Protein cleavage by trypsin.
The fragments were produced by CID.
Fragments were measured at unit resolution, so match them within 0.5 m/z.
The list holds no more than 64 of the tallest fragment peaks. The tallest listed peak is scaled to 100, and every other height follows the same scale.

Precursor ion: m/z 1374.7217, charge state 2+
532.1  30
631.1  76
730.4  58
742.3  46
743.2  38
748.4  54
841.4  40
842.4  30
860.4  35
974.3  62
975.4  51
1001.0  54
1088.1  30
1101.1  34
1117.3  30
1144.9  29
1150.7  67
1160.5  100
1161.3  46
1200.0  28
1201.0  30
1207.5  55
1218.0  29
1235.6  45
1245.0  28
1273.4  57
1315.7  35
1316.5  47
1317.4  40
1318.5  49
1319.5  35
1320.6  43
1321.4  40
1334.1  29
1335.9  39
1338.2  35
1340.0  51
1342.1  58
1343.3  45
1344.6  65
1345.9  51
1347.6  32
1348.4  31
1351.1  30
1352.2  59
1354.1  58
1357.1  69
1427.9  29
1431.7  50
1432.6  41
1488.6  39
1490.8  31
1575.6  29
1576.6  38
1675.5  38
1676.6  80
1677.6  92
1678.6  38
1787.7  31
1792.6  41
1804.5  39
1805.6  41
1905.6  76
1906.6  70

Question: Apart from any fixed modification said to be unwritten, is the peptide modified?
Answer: Nope.

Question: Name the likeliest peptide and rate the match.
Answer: YWVVSLPVQTSGSALWNQLQGSISK - firm

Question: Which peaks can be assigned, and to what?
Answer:
ion	m/z
b6-H2O+	730.4
b6+	748.4
y8+	860.4
y9+	974.3
y19++	1001.0
y21++	1101.1
y22++	1150.7
y10+	1160.5
y10+ iso1	1161.3
y23++	1200.0
y11+	1273.4
y12+	1344.6
y13+	1431.7
y13+ iso1	1432.6
y14+	1488.6
y15+	1575.6
y16+	1676.6
y16+ iso1	1677.6
y17+	1804.5
y17+ iso1	1805.6

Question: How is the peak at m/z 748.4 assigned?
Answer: What appears at m/z 748.4 is b6+, namely the first 6 residues (YWVVSL), charge 1+.

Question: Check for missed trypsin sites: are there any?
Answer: Missed sites: 0.